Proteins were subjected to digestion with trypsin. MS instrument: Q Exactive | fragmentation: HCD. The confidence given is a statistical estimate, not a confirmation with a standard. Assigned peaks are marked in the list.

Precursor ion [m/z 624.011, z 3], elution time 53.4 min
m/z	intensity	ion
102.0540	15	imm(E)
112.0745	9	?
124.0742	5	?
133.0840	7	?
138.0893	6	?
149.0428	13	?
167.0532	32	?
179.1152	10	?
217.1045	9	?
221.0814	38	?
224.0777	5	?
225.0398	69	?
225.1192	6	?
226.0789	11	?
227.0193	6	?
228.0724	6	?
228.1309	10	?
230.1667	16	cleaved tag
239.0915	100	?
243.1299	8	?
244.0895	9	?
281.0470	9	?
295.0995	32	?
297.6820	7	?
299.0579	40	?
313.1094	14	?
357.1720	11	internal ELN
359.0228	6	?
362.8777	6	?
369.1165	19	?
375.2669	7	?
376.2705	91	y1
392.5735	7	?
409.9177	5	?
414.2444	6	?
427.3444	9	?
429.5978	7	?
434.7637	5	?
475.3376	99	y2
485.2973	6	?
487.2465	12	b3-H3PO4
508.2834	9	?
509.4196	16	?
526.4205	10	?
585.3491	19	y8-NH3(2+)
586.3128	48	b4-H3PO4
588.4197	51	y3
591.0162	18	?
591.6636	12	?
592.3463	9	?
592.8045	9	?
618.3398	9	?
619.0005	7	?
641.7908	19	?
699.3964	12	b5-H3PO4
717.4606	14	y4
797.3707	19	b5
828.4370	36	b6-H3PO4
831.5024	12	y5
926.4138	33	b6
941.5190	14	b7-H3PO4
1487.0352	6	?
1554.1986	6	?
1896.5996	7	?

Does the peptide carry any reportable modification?
Yes. The peptide carries the following: a TMT 6/10/11-plex tag on the N-terminus, phosphorylation on S3 and a TMT 6/10/11-plex tag on K12.

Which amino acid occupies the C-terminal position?
Residue: lysine (K).

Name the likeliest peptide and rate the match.
[TMT6plex]-GMS[Phospho]VLELNELVK[TMT6plex]
Confidence in the match: confident, 99%